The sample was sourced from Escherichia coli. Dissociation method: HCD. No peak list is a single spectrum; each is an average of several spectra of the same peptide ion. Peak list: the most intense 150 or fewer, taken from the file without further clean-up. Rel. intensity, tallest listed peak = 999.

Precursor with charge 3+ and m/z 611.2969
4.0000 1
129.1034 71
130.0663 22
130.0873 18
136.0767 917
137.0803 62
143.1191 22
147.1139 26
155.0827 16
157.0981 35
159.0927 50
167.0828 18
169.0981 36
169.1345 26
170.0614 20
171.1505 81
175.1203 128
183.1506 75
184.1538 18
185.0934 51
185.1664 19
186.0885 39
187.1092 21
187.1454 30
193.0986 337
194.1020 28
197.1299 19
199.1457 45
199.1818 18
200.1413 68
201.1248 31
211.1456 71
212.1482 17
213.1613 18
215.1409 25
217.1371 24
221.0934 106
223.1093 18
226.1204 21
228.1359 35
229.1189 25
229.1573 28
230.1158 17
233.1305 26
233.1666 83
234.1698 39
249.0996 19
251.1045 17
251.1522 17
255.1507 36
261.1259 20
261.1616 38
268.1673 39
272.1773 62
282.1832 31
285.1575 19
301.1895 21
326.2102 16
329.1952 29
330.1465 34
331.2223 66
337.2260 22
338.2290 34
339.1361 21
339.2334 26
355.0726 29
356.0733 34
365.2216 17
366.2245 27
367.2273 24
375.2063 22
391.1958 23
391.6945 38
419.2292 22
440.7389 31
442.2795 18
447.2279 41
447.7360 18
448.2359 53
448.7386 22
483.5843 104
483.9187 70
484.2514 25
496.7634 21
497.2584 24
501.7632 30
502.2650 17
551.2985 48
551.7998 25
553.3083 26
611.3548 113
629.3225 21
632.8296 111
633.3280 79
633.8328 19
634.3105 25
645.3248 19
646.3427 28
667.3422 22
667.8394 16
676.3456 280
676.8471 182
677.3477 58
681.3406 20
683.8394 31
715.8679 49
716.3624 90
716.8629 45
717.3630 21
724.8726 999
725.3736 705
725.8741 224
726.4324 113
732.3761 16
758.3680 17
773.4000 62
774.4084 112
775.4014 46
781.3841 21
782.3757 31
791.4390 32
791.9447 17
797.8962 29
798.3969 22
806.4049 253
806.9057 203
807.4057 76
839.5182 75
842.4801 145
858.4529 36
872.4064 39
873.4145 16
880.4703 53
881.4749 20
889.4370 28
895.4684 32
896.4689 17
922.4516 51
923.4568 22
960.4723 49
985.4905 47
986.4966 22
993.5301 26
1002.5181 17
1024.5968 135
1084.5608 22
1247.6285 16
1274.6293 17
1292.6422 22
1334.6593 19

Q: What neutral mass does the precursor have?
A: 1830.869 Da. Working: subtract the proton mass 1.00728 from the m/z, then multiply by 3.

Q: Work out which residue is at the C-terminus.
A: R = arginine.

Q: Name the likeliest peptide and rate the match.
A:
#1 GYYPSYVLNEWERR (prob. 0.99)

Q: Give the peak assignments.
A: 724.8726 (y11(2+)), 136.0767 (Imm-Y), 725.3736 (y11(2+) iso1), 193.0986 (a2), 676.3456 (y10(2+)), 806.4049 (y12(2+)), 725.8741 (y11(2+) iso2), 806.9057 (y12(2+) iso1), 676.8471 (y10(2+) iso1), 175.1203 (y1), 632.8296 (y9(2+)), 221.0934 (b2), 483.5843 (y11(3+)), 716.3624 (y11-NH3(2+)), 633.3280 (y9(2+) iso1), 807.4057 (y12(2+) iso2), 483.9187 (y11(3+) iso1), 200.1413 (int(LN-CO)), 331.2223 (y2), 137.0803 (Imm-Y iso1), 677.3477 (y10(2+) iso2), 185.0934 (int(PS)), 159.0927 (Imm-W), 715.8679 (y11-H2O(2+)), 551.2985 (y8(2+)), 985.4905 (y7-NH3), 716.8629 (y11-NH3(2+) iso1), 447.2279 (int(PSYV)), 872.4064 (y6-NH3), 228.1359 (int(LN)), 157.0981 (int(PS-CO)), 501.7632 (y7(2+)), 797.8962 (y12-NH3(2+)), 194.1020 (a2 iso1), 646.3427 (y4), 889.4370 (y6), 233.1305 (int(YP-CO)), 551.7998 (y8(2+) iso1), 484.2514 (y11(3+) iso2), 798.3969 (y12-NH3(2+) iso1), 667.3422 (y10-H2O(2+)), 1084.5608 (y8-NH3), 986.4966 (y7-NH3 iso1), 717.3630 (y11-NH3(2+) iso2), 629.3225 (y4-NH3), 261.1259 (int(YP)), 1334.6593 (y10-NH3), 185.1664 (int(VL-CO)), 633.8328 (y9(2+) iso2), 223.1093 (int(SY-CO)), 213.1613 (int(VL)), 167.0828 (int(PS-H2O)), 758.3680 (y5-NH3), 502.2650 (y7(2+) iso1), 1002.5181 (y7), 251.1045 (int(SY)), 667.8394 (y10-H2O(2+) iso1), 873.4145 (y6-NH3 iso1), 1247.6285 (y9-NH3)